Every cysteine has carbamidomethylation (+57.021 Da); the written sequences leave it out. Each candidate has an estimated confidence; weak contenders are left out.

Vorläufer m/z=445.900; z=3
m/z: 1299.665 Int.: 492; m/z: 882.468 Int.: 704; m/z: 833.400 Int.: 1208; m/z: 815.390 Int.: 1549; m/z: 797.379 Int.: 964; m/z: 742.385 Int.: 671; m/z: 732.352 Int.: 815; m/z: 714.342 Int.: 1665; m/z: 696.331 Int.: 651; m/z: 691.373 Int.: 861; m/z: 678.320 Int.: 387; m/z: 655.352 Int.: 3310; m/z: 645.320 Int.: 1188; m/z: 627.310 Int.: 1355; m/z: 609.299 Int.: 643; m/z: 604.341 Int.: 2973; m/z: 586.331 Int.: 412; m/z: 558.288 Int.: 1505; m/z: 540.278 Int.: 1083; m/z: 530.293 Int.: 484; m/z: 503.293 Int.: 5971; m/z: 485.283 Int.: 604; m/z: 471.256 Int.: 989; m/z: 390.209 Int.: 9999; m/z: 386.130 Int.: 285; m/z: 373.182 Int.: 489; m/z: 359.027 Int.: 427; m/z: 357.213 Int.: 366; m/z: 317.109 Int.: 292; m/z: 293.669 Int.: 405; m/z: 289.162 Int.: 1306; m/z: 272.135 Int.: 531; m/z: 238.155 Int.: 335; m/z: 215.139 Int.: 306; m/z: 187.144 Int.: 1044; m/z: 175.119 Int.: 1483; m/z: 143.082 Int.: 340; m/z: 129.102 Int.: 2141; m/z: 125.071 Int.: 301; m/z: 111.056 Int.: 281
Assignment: KLDGGSSSTLTNR, very high
PTMs: none
Share of listed intensity explained: 77%
Backbone bonds with an ion: 9 of 12
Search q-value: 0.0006
Source protein: Peptide-N4-(N-acetyl-beta- glucosaminyl)asparagine amidase A-like (LOC104220039, A0A1U7W3D8)
Protein positions: 501-513
Neutral mass: 1334.678 Da
Interpreted peaks:
m/z 175.119: y1
m/z 187.144: internal-TL-CO
m/z 215.139: internal-TL
m/z 272.135: y2-NH3
m/z 289.162: y2
m/z 293.669: y5-H2O++
m/z 317.109: internal-DGGS
m/z 357.213: b3
m/z 373.182: y3-NH3
m/z 390.209: y3
m/z 471.256: b5
m/z 485.283: y4-H2O
m/z 503.293: y4
m/z 530.293: a6
m/z 540.278: b6-H2O
m/z 558.288: b6
m/z 586.331: y5-H2O
m/z 604.341: y5
m/z 627.310: b7-H2O
m/z 645.320: b7
m/z 691.373: y6
m/z 714.342: b8-H2O
m/z 732.352: b8
m/z 815.390: b9-H2O
m/z 833.400: b9

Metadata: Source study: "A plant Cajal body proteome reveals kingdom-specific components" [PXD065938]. In terms of species, the sample is from Nicotiana benthamiana. Conditions of this sample: material: leaf; extract: streptavidin-enriched biotinylated proteins; treatment: biotin labelling; method: Q Exactive HF, top7; pooled peak list. The peptides come from proteins digested with trypsin. Fragment peaks have been charge-reduced to 1+ wherever their charge could be determined.